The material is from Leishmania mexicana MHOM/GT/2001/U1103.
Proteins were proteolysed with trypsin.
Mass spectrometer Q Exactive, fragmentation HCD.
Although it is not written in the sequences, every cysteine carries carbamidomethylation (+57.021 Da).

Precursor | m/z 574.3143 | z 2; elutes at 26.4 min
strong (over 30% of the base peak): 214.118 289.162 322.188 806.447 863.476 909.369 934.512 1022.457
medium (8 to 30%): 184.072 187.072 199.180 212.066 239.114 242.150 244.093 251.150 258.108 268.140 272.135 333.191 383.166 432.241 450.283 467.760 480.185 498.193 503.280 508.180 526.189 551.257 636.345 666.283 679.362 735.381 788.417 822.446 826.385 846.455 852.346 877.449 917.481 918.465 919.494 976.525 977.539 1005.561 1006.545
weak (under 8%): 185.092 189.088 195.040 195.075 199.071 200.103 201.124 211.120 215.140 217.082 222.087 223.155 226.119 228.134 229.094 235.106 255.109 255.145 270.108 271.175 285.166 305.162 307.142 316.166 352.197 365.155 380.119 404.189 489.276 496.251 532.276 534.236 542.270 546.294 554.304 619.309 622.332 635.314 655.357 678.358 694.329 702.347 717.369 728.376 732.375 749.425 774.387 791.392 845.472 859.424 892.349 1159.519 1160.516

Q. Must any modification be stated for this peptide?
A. No.

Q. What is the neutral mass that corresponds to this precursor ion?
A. Take the m/z, subtract 1.00728, multiply what remains by 2, and you get 1146.614 Da.

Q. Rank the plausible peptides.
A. AAAAGGLFRGEK (high, 99%)

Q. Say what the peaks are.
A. 489.28 [y4] | 636.35 [y5] | 749.43 [y6] | 806.45 [y7] | 863.48 [y8] | 432.24 [y8++] | 934.51 [y9] | 467.76 [y9++] | 1005.56 [y10] | 503.28 [y10++] | 214.12 [b3] | 619.31 [y5-NH3] | 845.47 [y8-H2O] | 846.46 [y8-NH3] | 917.48 [y9-NH3] | 200.10 [internal-AAG] | 228.13 [internal-GGL]